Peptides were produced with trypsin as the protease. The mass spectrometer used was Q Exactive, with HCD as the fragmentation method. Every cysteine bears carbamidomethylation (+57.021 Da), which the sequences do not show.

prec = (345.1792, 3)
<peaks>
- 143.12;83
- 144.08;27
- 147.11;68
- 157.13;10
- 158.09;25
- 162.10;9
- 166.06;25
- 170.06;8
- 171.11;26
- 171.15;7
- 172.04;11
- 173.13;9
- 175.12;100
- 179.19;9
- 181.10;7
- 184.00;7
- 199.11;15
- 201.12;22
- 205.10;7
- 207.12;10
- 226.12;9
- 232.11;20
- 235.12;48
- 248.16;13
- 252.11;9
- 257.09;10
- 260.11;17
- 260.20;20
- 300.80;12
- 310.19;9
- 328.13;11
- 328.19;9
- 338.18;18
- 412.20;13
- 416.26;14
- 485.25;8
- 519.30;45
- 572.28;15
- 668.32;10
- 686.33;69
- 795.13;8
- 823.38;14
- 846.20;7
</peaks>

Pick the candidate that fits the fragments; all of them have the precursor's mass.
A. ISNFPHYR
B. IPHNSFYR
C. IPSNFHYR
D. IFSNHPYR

Selected: B, IPHNSFYR. How many b and y ions does each candidate match? 3 for A, 7 for B, 4 for C and 3 for D.

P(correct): 99%
Fragment matches: 175.12 [y1]; 686.33 [y5]; 158.09 [y1-NH3]; 338.18 [y2]; 572.28 [y4]; 823.38 [y6]; 412.20 [y6 2+]; 668.32 [y5-H2O]; 485.25 [y3]